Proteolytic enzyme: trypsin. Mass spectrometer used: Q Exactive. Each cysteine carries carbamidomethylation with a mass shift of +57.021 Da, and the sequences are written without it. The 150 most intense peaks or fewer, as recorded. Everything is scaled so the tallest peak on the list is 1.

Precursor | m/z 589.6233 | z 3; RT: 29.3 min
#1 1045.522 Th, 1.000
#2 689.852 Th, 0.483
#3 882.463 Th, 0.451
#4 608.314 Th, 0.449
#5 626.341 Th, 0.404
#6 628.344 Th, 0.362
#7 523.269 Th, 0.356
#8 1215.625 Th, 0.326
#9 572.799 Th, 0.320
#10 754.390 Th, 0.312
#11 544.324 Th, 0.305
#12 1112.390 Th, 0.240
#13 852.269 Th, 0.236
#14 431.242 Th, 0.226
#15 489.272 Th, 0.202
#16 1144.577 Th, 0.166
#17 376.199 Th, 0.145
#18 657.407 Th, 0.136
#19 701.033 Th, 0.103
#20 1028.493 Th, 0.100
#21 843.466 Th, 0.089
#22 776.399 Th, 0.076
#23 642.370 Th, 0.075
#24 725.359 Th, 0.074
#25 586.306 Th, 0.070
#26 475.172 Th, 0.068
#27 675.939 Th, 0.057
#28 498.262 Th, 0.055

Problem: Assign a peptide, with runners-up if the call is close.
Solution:
1) SETAYAVYQQHLSNR, 0.99

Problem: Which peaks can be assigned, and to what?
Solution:
y3+ +SNR: 376.199
y4+ +L: 489.272
y5+ +H: 626.341
y6+ +Q: 754.390
y7+ +Q: 882.463
y8+ +Y: 1045.522
y8++: 523.269
y9+ +V: 1144.577
y9++: 572.799
y10+ +A: 1215.625
y10++: 608.314
y11++ +Y: 689.852
y12++ +A: 725.359
y8-NH3+: 1028.493